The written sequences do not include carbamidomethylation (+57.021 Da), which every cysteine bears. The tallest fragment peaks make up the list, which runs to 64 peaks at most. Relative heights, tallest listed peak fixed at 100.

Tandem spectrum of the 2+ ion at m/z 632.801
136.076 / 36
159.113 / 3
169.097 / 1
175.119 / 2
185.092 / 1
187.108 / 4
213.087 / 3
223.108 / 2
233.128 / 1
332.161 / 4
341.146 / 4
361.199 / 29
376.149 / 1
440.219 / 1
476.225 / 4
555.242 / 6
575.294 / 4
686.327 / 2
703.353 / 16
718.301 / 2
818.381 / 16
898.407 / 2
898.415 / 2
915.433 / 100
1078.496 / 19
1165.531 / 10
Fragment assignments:
| m/z | ion |
|---|---|
| 136.076 | Imm-Y |
| 159.113 | a2 |
| 169.097 | b2-H2O |
| 175.119 | y1 |
| 185.092 | PD-CO internal |
| 187.108 | b2 |
| 213.087 | PD internal |
| 332.161 | b3-H2O |
| 341.146 | PDQ internal |
| 361.199 | y2 |
| 376.149 | YPD internal |
| 476.225 | y3 |
| 555.242 | PDQVD internal |
| 575.294 | y4 |
| 686.327 | y5-NH3 |
| 703.353 | y5 |
| 818.381 | y6 |
| 898.407 | y7-NH3 |
| 915.433 | y7 |
| 1078.496 | y8 |
| 1165.531 | y9 |
Peptide call: VSYPDQVDWR (very strong, 99%)
Formula: C57H81N15O18 | Calculated monoisotopic mass: 1263.5884 Da | Explained intensity: 97% | Bonds covered: 9 of 9 | Source protein: Cathepsin L-like (LOC113506377, A0A7E5WWZ6) | Position in protein: 122-131 | Species: Trichoplusia ni | Residues the ladder does not order: none

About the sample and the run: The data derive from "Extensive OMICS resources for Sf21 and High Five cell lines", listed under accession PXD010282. Species in the dataset: Spodoptera frugiperda and Trichoplusia ni. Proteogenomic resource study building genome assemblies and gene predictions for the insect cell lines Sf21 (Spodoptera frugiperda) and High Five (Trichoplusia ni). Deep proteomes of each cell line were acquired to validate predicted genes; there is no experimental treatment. Recorded for this sample: strain: High Five; material: cells; extract: tryptic peptides, high pH reversed-phase prefractionated; method: MaxQuant Andromeda peak list, HCD FTMS. The sample was digested using trypsin. Multiply charged fragments may be listed at their singly charged m/z, since the data were charge-deconvoluted.